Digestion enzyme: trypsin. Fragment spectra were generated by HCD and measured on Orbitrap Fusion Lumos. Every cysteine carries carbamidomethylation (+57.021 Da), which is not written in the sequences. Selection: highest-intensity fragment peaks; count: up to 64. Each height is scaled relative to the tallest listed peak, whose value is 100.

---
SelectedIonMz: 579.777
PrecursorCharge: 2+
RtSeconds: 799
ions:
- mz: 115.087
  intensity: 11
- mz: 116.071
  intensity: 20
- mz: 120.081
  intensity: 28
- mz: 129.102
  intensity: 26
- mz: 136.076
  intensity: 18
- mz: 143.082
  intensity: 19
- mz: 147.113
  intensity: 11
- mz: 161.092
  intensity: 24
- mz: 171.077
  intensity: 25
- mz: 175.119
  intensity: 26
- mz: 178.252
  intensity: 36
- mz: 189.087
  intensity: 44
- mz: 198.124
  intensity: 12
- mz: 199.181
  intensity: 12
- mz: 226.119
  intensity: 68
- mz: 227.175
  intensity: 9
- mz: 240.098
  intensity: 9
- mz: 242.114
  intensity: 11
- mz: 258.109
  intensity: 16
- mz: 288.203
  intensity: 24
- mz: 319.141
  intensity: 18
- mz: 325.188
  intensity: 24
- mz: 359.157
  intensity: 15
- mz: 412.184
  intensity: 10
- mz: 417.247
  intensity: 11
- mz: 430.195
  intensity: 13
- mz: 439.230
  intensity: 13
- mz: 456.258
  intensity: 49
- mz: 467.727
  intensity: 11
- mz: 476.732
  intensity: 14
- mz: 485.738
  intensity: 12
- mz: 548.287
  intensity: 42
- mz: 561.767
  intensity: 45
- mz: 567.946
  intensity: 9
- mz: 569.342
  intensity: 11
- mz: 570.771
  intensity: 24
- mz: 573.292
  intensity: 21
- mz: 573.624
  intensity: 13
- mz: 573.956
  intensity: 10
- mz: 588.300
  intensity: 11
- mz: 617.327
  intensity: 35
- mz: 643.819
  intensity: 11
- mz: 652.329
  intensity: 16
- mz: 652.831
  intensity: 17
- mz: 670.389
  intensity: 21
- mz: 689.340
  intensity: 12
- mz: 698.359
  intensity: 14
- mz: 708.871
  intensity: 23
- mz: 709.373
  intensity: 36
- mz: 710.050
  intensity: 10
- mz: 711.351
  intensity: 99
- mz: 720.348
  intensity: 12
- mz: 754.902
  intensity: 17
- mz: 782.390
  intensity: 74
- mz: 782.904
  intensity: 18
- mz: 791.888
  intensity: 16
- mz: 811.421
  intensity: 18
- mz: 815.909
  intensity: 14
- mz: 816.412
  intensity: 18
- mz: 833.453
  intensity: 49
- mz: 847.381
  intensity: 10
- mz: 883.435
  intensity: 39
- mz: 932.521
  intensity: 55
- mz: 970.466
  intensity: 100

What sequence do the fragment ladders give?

Since the precursor at m/z 579.777 has charge 2+, its neutral mass is 1157.539 Da.

The y-ion series, read from the C-terminus, with a start of 19.018 (water plus a proton):
y1 175.119: +156.101 = R
y2 288.203: +113.084 = L/I
y3 417.247: +129.044 = E
y4 548.287: +131.040 = M
y5 711.351: +163.064 = Y
y6 782.390: +71.039 = A
y7 883.435: +101.045 = T
y8 970.466: +87.031 = S
What remains between the final y ion and the whole peptide (MH+)? 188.08 = a mass that would fit G + M, or S + T

Combined: [188.08]STAYMELR. These steps give only the mass of each gap. Any L could be I.

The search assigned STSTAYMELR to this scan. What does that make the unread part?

188.08 = ST (calculated 188.080)
Calculated mass 1157.539 Da; observed 1157.539 Da.

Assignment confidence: 99%
Assignments:
175.119 → y1
288.203 → y2
417.247 → y3
548.287 → y4
711.351 → y5
782.390 → y6
883.435 → y7
970.466 → y8
485.738 → y8(2+)
189.087 → b2
476.732 → y8-H2O(2+)
171.077 → b2-H2O
258.109 → b3-H2O
359.157 → b4-H2O
430.195 → b5-H2O
161.092 → a2
570.771 → p-H2O(2+)
136.076 → imm(Y)